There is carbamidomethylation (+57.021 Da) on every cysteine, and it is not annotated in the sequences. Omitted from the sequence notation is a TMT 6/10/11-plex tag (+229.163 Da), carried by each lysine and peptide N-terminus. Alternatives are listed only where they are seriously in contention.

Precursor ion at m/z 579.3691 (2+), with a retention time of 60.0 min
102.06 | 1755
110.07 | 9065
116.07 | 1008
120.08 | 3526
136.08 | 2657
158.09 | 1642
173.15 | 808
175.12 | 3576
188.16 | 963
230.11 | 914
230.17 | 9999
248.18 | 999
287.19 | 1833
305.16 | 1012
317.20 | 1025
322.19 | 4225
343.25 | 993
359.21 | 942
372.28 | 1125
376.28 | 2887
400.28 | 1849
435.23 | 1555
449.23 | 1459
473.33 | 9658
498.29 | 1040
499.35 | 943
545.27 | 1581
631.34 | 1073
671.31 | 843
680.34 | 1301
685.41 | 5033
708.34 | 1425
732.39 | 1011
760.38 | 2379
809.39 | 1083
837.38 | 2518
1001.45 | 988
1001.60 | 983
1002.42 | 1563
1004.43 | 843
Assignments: 376.28 [y1 +K] | 473.33 [y2 +P] | 287.19 [b1 +G] | 400.28 [b2 +I] | 499.35 [b3 +V] | 685.41 [b5 +AD] | 372.28 [a2] | 230.17 [whole tag]
Peptide call: GIVADPK
Posterior probability: 0.95
Elemental formula: C47[13C]8H94N10[15N]2O14
Calculated monoisotopic mass: 1156.7222 Da
Error: +1.3 ppm
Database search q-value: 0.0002
Source protein: Fc gamma binding protein (FCGBP, A0A3Q2I7S8)
Location: 769-775
Taxon: Equus caballus
Measured neutral mass: 1156.724 Da
Specificity: one end was not made by the enzyme
Residues whose order the peaks leave open: A4-D5

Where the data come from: The sample was taken from Equus caballus. Sample details: material: saliva; mixed conditions: acute abdominal disease and healthy horses with pooled internal standard. Digestion: trypsin. Instrument of acquisition: Q Exactive Plus.